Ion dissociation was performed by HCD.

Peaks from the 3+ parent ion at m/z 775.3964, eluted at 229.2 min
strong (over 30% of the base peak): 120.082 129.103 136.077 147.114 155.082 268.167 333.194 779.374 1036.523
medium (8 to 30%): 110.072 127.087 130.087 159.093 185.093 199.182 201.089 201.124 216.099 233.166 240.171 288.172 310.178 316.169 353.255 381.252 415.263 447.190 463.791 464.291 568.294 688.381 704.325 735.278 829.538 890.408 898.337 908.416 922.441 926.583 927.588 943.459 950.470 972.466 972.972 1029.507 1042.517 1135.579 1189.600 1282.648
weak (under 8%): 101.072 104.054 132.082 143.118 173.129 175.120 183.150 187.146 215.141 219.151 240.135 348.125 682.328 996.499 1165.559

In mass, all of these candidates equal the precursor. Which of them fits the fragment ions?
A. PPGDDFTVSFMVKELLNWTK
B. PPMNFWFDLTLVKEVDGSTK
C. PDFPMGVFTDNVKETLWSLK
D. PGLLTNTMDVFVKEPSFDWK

D.

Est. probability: 99%
Fragment assignments:
104.054  imm M
120.082  imm F
127.087  a2
129.103  y1-H2O
130.087  y1-NH3
147.114  y1
155.082  b2
159.093  imm W
185.093  internal-PS
187.146  internal-LT-CO
215.141  internal-LT
216.099  y3-NH3++
240.171  a3
268.167  b3
316.169  y2-NH3
333.194  y2
348.125  internal-TMD
353.255  a4
381.252  b4
447.190  internal-TMDV
464.291  b5-H2O
568.294  y9++
682.328  y5
779.374  y6
890.408  y7-H2O
908.416  y7
943.459  b9
972.466  y16++
972.972  y16++ isotope
996.499  b18++
1036.523  y8
1042.517  b10
1135.579  y9
1189.600  b11
1282.648  y10